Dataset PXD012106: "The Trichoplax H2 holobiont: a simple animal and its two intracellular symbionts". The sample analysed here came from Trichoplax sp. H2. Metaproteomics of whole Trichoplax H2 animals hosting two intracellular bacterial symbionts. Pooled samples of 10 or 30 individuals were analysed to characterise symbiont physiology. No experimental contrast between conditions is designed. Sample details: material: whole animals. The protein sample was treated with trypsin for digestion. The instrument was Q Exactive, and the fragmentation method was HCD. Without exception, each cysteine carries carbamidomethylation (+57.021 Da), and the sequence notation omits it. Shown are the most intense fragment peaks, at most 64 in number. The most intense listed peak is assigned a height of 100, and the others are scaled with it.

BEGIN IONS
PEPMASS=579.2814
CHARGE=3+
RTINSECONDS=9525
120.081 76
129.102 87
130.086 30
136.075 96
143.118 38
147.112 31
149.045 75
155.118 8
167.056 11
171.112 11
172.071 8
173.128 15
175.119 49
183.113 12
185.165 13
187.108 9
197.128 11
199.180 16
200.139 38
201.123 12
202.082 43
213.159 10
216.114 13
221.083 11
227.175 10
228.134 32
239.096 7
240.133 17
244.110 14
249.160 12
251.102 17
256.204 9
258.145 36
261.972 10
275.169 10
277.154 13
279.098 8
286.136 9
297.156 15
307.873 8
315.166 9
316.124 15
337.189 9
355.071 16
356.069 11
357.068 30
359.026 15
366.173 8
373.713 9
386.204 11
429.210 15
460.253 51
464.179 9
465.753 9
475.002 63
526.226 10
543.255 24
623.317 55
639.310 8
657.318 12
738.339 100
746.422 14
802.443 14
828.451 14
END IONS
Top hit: NSNLNIGDGIDYGQQK, probability 0.99
Modifications: none
Chemical formula: C72H114N22O28
Theoretical neutral mass: 1734.8173 Da
Error: +2.9 ppm
Share of listed intensity explained: 44%
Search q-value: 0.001
Precursor neutral mass: 1734.822 Da
Fragment ions: 738.34 y6; 136.08 imm. Y; 129.10 y1-H2O; 623.32 y5; 460.25 y4; 202.08 b2; 258.15 y2-NH3; 147.11 y1; 130.09 y1-NH3; 543.26 b5; 316.12 b3; 429.21 b4; 297.16 internal SNL-H2O; 386.20 y3-NH3; 275.17 y2; 526.23 b5-NH3; 464.18 internal DYGQ; 315.17 internal SNL; 639.31 b6-NH3